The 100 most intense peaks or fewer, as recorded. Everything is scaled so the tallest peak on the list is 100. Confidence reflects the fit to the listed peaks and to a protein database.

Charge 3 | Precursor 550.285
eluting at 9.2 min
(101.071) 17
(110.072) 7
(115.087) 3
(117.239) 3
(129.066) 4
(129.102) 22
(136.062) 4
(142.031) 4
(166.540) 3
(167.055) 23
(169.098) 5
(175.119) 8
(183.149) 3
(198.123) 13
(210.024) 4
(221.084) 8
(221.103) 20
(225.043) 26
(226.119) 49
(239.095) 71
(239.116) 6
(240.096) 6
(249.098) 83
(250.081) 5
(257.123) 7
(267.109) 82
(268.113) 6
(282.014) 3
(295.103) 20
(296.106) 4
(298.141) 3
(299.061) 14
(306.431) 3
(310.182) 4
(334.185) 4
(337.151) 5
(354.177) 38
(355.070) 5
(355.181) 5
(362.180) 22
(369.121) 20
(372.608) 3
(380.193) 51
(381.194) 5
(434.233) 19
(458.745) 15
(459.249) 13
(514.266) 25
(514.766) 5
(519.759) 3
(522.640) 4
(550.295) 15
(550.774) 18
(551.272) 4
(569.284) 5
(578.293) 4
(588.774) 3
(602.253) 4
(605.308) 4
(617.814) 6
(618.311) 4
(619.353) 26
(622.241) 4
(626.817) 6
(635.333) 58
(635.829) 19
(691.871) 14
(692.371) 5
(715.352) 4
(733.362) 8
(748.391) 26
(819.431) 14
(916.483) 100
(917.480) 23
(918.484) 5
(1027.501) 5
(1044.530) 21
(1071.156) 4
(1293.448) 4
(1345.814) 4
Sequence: EHLPQQPAEGKTASR - 99%
Modified residues: none
Matched intensity: 68%
Backbone bonds with an ion: 9 of 14
Protein: IQ domain-containing protein N (IQCN, Q9H0B3)
Location: 63-77
Species: Homo sapiens
Precursor neutral mass: 1647.833 Da
Order not shown by the fragments: E1-H2, P4-Q5, G10-K11, T12-S14
Peak identities: [(175.12, "y1"), (434.23, "y4"), (619.35, "y6"), (310.18, "y6++"), (748.39, "y7"), (819.43, "y8"), (916.48, "y9"), (458.75, "y9++"), (1044.53, "y10"), (635.33, "y12++"), (691.87, "y13++"), (267.11, "b2"), (380.19, "b3"), (605.31, "b5"), (733.36, "b6"), (514.27, "y10-NH3++"), (578.29, "y11-NH3++"), (626.82, "y12-NH3++"), (249.10, "b2-H2O"), (362.18, "b3-H2O"), (715.35, "b6-H2O"), (239.12, "a2"), (169.10, "PA internal"), (198.12, "PQ-CO internal"), (226.12, "PQ internal"), (257.12, "QQ internal"), (298.14, "PAE internal"), (354.18, "PQQ internal"), (101.07, "imm(Q)"), (110.07, "imm(H)"), (268.11, "b2 iso1"), (355.18, "PQQ internal iso1"), (381.19, "b3 iso1"), (459.25, "y9++ iso1"), (514.77, "y10-NH3++ iso1"), (635.83, "y12++ iso1"), (692.37, "y13++ iso1"), (917.48, "y9 iso1"), (918.48, "y9 iso2")]

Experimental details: Source organism: Homo sapiens. Conditions of this sample: material: ejaculated spermatozoa. The proteins underwent trypsin digestion. Which fragmentation method? HCD.